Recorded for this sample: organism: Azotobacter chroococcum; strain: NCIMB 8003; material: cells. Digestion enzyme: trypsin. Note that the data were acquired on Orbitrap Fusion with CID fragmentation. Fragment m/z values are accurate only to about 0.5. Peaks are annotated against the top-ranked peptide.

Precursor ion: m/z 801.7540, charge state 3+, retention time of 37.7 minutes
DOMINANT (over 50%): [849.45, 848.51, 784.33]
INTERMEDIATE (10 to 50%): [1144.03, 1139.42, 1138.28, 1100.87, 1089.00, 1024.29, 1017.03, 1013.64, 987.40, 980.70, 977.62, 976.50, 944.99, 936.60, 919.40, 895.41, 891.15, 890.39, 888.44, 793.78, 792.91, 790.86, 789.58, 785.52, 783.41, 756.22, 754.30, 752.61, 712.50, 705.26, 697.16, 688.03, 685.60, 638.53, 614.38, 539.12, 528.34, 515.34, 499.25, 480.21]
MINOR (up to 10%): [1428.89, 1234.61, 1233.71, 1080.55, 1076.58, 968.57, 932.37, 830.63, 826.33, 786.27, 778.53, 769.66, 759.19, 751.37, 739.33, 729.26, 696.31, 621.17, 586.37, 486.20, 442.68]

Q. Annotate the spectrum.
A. 751.37 (y6) | 848.51 (y7 +P) | 976.50 (y8 +Q) | 1233.71 (y11 +ASV) | 696.31 (y13 2+ +SA) | 895.41 (y17 2+) | 944.99 (y18 2+ +V) | 980.70 (y19 2+ +A) | 1024.29 (y20 2+ +S) | 1089.00 (y21 2+ +E) | 1138.28 (y22 2+ +V) | 515.34 (b5) | 614.38 (b6 +V) | 778.53 (b16 2+) | 783.41 (b8-NH3) | 849.45 (y7 M+1) | 977.62 (y8 M+1)

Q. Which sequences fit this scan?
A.
#1 KVESAVADPDSAASVQPAYVDRK (near certain, 99%)

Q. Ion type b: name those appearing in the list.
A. b5, b6 and b16.

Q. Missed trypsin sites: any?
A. Total missed: 2 (after K1 and R22).

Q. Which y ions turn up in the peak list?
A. y6, y7, y8, y11, y13, y17, y18, y19, y20, y21 and y22.